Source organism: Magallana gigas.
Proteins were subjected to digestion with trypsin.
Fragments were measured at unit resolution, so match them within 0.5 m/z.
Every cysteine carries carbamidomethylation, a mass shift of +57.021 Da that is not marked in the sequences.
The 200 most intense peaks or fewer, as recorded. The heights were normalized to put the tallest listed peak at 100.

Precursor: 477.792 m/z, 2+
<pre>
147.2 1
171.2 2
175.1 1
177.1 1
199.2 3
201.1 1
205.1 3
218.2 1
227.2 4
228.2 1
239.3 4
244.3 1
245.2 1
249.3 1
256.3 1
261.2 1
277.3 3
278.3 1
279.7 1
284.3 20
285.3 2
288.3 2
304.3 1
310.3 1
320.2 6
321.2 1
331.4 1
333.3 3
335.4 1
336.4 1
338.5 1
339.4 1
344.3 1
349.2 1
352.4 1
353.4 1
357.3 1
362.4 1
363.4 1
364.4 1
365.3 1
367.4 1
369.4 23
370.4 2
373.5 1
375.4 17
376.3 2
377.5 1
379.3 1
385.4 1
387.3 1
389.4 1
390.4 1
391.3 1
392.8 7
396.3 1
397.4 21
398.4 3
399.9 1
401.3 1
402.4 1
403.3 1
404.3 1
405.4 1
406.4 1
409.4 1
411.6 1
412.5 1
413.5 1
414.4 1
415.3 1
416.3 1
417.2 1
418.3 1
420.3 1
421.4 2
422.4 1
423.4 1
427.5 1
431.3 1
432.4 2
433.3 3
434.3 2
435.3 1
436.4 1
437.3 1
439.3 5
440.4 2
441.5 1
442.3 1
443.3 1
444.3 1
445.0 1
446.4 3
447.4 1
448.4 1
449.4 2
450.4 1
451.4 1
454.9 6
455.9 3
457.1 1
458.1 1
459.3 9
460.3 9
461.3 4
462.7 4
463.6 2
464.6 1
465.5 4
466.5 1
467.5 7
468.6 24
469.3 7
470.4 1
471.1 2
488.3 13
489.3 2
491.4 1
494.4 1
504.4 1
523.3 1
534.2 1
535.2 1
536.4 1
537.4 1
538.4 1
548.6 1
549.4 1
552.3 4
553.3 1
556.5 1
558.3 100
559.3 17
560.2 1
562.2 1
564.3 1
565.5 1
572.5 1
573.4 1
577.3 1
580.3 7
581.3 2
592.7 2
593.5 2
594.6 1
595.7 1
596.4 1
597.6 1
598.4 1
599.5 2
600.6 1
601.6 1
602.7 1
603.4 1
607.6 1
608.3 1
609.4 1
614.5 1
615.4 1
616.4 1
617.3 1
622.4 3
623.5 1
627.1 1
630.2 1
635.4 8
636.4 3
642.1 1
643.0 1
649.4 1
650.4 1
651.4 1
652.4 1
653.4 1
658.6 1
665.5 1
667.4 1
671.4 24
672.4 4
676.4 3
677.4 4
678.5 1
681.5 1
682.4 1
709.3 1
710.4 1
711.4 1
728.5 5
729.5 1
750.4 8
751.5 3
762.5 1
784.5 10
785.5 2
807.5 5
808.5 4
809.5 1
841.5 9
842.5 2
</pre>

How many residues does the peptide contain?
8 residues.

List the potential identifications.
LGLLPQWK
Match confidence: firm, 99%

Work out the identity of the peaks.
| m/z | ion |
|---|---|
| 333.3 | y2 |
| 558.3 | y4 |
| 671.4 | y5 |
| 784.5 | y6 |
| 841.5 | y7 |
| 171.2 | b2 |
| 284.3 | b3 |
| 397.4 | b4 |
| 622.4 | b6 |
| 468.6 | precursor-H2O(2+) |
| 398.4 | b4 isotope |
| 559.3 | y4 isotope |
| 623.5 | b6 isotope |
| 672.4 | y5 isotope |
| 785.5 | y6 isotope |
| 842.5 | y7 isotope |

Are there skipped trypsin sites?
Zero.

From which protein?
Tryptophan--tRNA ligase, mitochondrial (A0A8W8JIA4), residues 142 to 149 (shared; other genes: 4).

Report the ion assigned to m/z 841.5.
The peak at m/z 841.5 belongs to y7, i.e. the last 7 residues (GLLPQWK), charge 1+.

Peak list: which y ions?
y2, y4, y5, y6 and y7.